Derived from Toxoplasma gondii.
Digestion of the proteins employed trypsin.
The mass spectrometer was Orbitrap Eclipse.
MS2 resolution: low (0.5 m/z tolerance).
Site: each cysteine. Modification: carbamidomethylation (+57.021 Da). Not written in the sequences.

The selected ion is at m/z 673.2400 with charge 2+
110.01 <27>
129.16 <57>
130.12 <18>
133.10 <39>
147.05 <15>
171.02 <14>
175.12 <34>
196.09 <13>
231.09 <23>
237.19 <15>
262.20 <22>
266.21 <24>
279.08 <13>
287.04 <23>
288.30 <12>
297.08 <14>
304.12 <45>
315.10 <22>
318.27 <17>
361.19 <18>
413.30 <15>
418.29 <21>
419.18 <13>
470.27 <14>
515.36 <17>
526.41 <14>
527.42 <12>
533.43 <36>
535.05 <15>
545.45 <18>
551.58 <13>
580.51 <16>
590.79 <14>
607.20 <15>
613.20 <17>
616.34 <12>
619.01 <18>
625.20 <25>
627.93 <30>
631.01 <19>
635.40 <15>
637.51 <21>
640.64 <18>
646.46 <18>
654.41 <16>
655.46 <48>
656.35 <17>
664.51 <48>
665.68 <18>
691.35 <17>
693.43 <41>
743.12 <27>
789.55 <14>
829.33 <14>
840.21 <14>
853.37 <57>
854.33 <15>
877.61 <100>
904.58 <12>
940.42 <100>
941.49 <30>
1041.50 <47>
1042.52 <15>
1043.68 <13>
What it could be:
  GSCTSCCDGWR, probability 99%
Molecular formula: C50H76N18O20S3
Calculated monoisotopic mass: 1344.4645 Da
Matched intensity: 30%
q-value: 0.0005
Protein match: Uncharacterized protein (TGME49_225690, S8G5U5)
Position in protein: 1514-1524
Taxon: Toxoplasma gondii
Order taken from the database: G1-C3
Identified fragments:
| m/z | ion |
|---|---|
| 940.42 | y(7)+ |
| 853.37 | y(6)+ |
| 664.51 | p-H2O++ |
| 1041.50 | y(8)+ |
| 693.43 | y(5)+ |
| 533.43 | y(4)+ |
| 175.12 | y(1)+ |
| 941.49 | y(7)+ 13C |
| 418.29 | y(3)+ |
| 361.19 | y(2)+ |
| 854.33 | y(6)+ 13C |
| 1042.52 | y(8)+ 13C |